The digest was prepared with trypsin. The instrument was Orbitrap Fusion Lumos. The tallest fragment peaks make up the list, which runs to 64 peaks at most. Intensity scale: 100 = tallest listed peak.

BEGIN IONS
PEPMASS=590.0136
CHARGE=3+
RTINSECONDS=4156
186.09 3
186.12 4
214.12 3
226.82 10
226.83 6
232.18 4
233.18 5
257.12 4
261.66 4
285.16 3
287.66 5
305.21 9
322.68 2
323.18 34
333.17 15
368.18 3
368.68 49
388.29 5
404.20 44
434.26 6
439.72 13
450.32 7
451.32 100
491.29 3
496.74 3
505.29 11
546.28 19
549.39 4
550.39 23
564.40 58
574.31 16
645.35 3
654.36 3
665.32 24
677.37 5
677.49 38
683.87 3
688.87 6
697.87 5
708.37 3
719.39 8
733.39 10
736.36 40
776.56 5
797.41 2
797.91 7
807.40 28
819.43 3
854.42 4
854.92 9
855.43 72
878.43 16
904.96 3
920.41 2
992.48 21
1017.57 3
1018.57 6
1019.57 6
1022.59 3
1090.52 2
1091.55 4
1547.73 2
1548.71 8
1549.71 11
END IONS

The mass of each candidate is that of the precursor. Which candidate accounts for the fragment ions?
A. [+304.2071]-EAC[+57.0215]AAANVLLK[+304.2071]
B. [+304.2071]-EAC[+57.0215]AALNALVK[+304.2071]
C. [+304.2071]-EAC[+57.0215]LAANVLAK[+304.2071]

Chosen: A ([+304.2071]-EAC[+57.0215]AAANVLLK[+304.2071]).

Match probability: 99%
Explained peaks: 186.09 -> internal AN, 186.12 -> internal NV-CO, 214.12 -> internal NV, 257.12 -> internal AAN, 285.16 -> internal ANV, 305.21 -> cleaved tag, 434.26 -> b1, 451.32 -> y1, 505.29 -> b2, 564.40 -> y2, 665.32 -> b3, 677.49 -> y3, 708.37 -> a4, 736.36 -> b4, 776.56 -> y4, 807.40 -> b5, 878.43 -> b6, 992.48 -> b7, 1091.55 -> b8